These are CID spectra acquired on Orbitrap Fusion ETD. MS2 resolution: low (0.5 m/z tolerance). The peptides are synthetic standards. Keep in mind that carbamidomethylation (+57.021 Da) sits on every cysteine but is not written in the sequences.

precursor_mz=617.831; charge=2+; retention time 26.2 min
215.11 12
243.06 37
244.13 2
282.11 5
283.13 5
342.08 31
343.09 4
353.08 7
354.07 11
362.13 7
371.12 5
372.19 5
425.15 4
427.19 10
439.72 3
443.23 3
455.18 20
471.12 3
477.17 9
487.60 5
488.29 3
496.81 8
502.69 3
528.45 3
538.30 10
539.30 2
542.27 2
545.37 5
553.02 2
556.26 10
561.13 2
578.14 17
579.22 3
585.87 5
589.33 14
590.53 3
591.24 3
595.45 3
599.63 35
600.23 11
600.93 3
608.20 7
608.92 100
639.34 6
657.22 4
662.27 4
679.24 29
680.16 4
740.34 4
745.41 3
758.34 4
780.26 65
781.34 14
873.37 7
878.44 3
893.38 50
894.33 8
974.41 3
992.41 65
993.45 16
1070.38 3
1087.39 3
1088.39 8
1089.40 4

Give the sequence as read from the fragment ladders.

Converting the precursor at m/z 617.831 (2+) to neutral mass gives 1233.647 Da.

y series read C-terminus first; origin at water plus a proton (19.018):
y? 362.13: +343.11 = a gap, not read here
y? 477.17: +115.04 = D
y? 578.14: +100.97 = T
y? 679.24: +101.10 = T
y? 780.26: +101.02 = T
y? 893.38: +113.12 = L/I
y? 992.41: +99.03 = V
Final y -> MH+: 242.24 = a gap (could be E + L/I, or K/Q + N, in either order)

b series read N-terminus first; origin at a proton (1.007):
b2 243.06: +242.05 = a gap (could be E + L/I, or K/Q + N, in either order)
b3 342.08: +99.02 = V
b4 455.18: +113.10 = L/I
b5 556.26: +101.08 = T
b6 657.22: +100.96 = T
b7 758.34: +101.12 = T
b8 873.37: +115.03 = D
b10 1088.39: +215.02 = a gap (could be K/Q + S, or N + T, in either order)
How far from the last b ion to MH+ minus water? 128.25 = K/Q

From these steps alone: <242.05>VLTTTD<215.02>(K/Q). Any L could be I.

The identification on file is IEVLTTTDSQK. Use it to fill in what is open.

- IE: calculated 242.127, observed 242.05
- SQ: calculated 215.091, observed 215.02
The whole peptide comes to 1233.645 Da, against 1233.647 measured.

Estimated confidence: firm, 99%
Fragment ions: a2 at 215.11, b2 at 243.06, b3 at 342.08, y3 at 362.13, a4 at 427.19, b4 at 455.18, y4 at 477.17, y9^2+ at 496.81, b5-H2O at 538.30, b5-H2O 13C at 539.30, b5 at 556.26, y5 at 578.14, y5 13C at 579.22, parent-H2O^2+ at 608.92, b6-H2O at 639.34, b6 at 657.22, y6-NH3 at 662.27, y6 at 679.24, y6 13C at 680.16, b7-H2O at 740.34, b7 at 758.34, y7 at 780.26, y7 13C at 781.34, b8 at 873.37, y8 at 893.38, y8 13C at 894.33, y9-H2O at 974.41, y9 at 992.41, y9 13C at 993.45, b10-H2O at 1070.38, b10 at 1088.39, b10 13C at 1089.40